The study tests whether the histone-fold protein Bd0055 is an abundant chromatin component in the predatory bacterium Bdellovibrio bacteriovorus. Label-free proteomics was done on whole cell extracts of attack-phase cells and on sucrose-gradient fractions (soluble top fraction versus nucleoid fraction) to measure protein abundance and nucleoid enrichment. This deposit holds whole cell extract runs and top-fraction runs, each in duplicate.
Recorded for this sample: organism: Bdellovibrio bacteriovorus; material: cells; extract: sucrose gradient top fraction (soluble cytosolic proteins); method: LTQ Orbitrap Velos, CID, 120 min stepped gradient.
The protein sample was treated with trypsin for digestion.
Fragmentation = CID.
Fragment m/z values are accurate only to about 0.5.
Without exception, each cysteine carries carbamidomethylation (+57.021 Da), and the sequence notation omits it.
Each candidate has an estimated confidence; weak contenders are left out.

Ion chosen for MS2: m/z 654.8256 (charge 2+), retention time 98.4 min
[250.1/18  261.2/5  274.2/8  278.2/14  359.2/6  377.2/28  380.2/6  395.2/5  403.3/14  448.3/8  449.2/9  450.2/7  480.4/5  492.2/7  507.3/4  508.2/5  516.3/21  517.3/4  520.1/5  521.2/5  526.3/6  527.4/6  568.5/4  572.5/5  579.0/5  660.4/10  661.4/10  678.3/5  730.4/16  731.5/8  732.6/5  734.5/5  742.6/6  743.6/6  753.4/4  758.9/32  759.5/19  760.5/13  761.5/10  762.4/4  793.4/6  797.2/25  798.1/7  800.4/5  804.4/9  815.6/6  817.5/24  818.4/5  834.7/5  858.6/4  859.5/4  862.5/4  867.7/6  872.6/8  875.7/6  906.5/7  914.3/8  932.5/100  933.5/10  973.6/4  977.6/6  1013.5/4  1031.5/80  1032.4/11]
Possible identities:
- NYVDSVDIEVR: 99%
Mass error: +0.7 ppm
Bond coverage: 8 of 10
Species: Bdellovibrio bacteriovorus
Measured neutral mass: 1307.637 Da
Order not shown by the fragments: N1-Y2, V10-R11
What each peak is: 274.2 (y2) | 403.3 (y3) | 516.3 (y4) | 730.4 (y6) | 817.5 (y7) | 932.5 (y8) | 1031.5 (y9) | 278.2 (b2) | 377.2 (b3) | 492.2 (b4) | 678.3 (b6) | 793.4 (b7) | 906.5 (b8) | 800.4 (y7-NH3) | 1013.5 (y9-H2O) | 261.2 (b2-NH3) | 359.2 (b3-H2O) | 250.1 (a2) | 517.3 (y4 M+1) | 731.5 (y6 M+1) | 818.4 (y7 M+1) | 933.5 (y8 M+1) | 1032.4 (y9 M+1)